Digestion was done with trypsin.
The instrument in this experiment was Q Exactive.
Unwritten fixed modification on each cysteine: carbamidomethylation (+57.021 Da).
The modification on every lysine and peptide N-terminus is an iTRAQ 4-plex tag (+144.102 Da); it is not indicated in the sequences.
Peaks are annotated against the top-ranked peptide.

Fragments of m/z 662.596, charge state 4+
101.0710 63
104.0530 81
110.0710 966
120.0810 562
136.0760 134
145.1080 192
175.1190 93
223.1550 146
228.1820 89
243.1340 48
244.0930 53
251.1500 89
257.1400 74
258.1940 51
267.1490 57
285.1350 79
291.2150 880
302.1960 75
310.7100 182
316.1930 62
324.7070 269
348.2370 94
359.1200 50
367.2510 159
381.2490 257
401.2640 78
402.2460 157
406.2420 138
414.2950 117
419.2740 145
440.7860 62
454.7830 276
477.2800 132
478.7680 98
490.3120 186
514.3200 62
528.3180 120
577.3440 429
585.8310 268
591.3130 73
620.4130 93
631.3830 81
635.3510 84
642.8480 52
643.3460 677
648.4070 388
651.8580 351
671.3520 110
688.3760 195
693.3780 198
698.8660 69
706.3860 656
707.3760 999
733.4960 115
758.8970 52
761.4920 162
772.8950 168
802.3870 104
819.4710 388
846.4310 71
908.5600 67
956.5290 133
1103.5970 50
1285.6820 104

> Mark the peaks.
{"imm Q": 101.0710, "imm M": 104.0530, "imm H": 110.0710, "imm F": 120.0810, "intact tag": 145.1080, "internal-HI-CO": 223.1550, "internal-IE": 243.1340, "internal-DQ": 244.0930, "internal-HI": 251.1500, "internal-FH-CO": 257.1400, "b1": 258.1940, "internal-FH": 285.1350, "y1": 291.2150, "b4-NH3++": 316.1930, "b4++": 324.7070, "internal-DDQ": 359.1200, "b5++": 381.2490, "y2-H2O": 401.2640, "y2-NH3": 402.2460, "b2": 414.2950, "y2": 419.2740, "b6++": 454.7830, "y7++": 478.7680, "y3": 490.3120, "b7++": 528.3180, "y4": 577.3440, "b8++": 585.8310, "a4": 620.4130, "b4-NH3": 631.3830, "b9++": 643.3460, "b4": 648.4070, "y5-H2O": 688.3760, "b10-NH3++": 698.8660, "y5": 706.3860, "b10++": 707.3760, "a5": 733.4960, "b5": 761.4920, "b11++": 772.8950, "y6": 819.4710, "b12++": 846.4310, "b6": 908.5600, "y7": 956.5290, "y8": 1103.5970, "b9": 1285.6820}

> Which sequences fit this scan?
IRPHIFFDDQMFHIESAQK 0.99

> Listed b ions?
b1, b2, b4, b5, b6, b7, b8, b9, b10, b11 and b12.

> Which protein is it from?
Cytosolic 5'-nucleotidase 1B (Nt5c1b, Q91YE9), residues 538 to 556.

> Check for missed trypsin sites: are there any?
None.